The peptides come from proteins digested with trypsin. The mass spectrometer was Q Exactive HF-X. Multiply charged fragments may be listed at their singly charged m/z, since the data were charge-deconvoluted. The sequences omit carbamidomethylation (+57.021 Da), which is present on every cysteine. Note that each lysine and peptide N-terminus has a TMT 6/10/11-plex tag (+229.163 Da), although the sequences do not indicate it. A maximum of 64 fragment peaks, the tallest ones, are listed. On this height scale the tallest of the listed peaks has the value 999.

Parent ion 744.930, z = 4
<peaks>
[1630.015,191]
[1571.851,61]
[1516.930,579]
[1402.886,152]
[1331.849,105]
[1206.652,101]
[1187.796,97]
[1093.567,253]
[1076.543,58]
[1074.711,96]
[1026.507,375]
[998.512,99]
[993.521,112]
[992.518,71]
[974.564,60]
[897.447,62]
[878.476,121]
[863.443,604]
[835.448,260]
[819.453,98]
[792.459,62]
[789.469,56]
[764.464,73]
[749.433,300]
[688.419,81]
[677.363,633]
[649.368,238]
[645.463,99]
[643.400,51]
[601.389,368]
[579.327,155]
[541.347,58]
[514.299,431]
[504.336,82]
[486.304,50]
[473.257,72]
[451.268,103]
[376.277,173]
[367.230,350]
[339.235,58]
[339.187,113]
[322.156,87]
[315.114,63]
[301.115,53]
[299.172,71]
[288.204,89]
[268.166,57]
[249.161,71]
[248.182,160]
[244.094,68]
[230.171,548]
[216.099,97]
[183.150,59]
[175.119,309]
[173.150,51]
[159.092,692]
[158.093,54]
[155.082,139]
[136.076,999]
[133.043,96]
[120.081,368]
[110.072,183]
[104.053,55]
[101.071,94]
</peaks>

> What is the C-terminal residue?
Lysine, K.

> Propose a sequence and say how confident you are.
1) GAIKFVLSGANIMCPGLTSPGAK (0.99)

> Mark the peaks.
imm. M (104.053); imm. F (120.081); imm. C(cam) (133.043); int SGA (216.099); intact tag (230.171); int PGL (268.166); int ANI (299.172); int CPG (315.114); y1 (376.277); y3 (504.336); y4 (601.389); y5 (688.419); y6 (789.469); b6 (1074.711); b7 (1187.796); b9 (1331.849); b10 (1402.886); b11 (1516.930); b12 (1630.015)

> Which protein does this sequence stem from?
Malignant T-cell-amplified sequence 1 (MCTS1, Q9ULC4), residues 100 to 122 (not unique: other genes encoding it, 1).

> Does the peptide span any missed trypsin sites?
Uncut after K4; total 1.